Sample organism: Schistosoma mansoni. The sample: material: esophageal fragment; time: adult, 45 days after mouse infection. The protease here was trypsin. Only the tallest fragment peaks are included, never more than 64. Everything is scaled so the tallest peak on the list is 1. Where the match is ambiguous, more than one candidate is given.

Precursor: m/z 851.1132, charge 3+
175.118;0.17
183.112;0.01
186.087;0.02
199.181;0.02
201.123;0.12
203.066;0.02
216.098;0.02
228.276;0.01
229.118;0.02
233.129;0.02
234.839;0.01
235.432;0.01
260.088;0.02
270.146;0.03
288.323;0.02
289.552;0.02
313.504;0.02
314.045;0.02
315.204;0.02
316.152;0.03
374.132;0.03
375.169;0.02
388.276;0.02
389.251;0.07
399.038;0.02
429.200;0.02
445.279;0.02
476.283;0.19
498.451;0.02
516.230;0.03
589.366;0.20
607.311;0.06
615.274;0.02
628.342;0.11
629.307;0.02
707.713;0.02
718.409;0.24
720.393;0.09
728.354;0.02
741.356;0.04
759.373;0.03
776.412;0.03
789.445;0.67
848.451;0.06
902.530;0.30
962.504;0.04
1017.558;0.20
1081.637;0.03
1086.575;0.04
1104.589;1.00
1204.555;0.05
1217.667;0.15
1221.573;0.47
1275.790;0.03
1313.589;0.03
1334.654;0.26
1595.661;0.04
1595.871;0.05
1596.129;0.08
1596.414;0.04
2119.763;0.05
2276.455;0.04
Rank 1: KVSYELQNSGDLISDIAEISTIR
ID confidence: 99%
Other contenders: none in contention
Modified residues: none; Chemical formula: C110H183N29O40; Precursor mass error: +0.0 ppm; Backbone bonds with an ion: 15 of 22; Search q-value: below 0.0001; Stretches of unproven order: K1-S3, Y4-E5, N8-D11, T21-I22
Peaks accounted for:
* 175.118 = y1
* 183.112 = int. IS-H2O
* 201.123 = int. IS
* 203.066 = int. SD
* 229.118 = int. DL
* 260.088 = int. SGD
* 315.204 = b3
* 316.152 = int. ISD
* 374.132 = int. NSGD
* 389.251 = y3
* 429.200 = int. DIAE
* 476.283 = y4
* 589.366 = y5
* 607.311 = b5
* 718.409 = y6
* 720.393 = b6
* 759.373 = b14-NH3++
* 789.445 = y7
* 848.451 = b7
* 902.530 = y8
* 1017.558 = y9
* 1086.575 = y10-H2O
* 1104.589 = y10
* 1204.555 = b11-NH3
* 1217.667 = y11
* 1221.573 = b11
* 1334.654 = b12